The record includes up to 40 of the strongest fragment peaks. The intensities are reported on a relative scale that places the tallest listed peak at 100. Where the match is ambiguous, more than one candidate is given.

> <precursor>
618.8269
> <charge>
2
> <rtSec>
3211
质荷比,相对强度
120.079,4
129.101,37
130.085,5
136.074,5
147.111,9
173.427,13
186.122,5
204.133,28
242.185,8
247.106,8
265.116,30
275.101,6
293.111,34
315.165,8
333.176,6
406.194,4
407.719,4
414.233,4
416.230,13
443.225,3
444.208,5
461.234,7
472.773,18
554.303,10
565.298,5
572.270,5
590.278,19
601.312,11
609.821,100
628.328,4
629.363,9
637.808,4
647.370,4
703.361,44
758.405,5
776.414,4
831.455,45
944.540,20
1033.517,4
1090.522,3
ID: EYIKLEQEGK
Est. probability: 99%
Formula: C55H89N13O19 | Theoretical neutral mass: 1235.6398 Da | Error: -0.4 ppm | Intensity explained: 91% | Backbone bonds with an ion: 9 of 9 | Measured neutral mass: 1235.639 Da
Peak assignments:
  129.10 y1-H2O+
  130.09 y1-NH3+
  136.07 immonium Y
  147.11 y1+
  186.12 y2-H2O+
  204.13 y2+
  242.19 internal-IK
  265.12 a2+
  275.10 b2-H2O+
  293.11 b2+
  315.17 y3-H2O+
  333.18 y3+
  406.19 b3+
  407.72 y7-NH3++
  416.23 y7++
  443.23 y4-H2O+
  444.21 y4-NH3+
  461.23 y4+
  472.77 y8++
  554.30 y9++
  572.27 y5-H2O+
  590.28 y5+
  609.82 precursor-H2O++
  629.36 b5-H2O+
  647.37 b5+
  703.36 y6+
  758.41 b6-H2O+
  776.41 b6+
  831.46 y7+
  944.54 y8+
  1033.52 b8+
  1090.52 b9+

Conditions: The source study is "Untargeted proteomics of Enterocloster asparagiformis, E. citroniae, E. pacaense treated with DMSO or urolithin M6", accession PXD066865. Experimental condition: material: cell lysate; treatment: vehicle (DMSO); time: 4 h. The proteins underwent trypsin digestion. MS instrument: Orbitrap Fusion.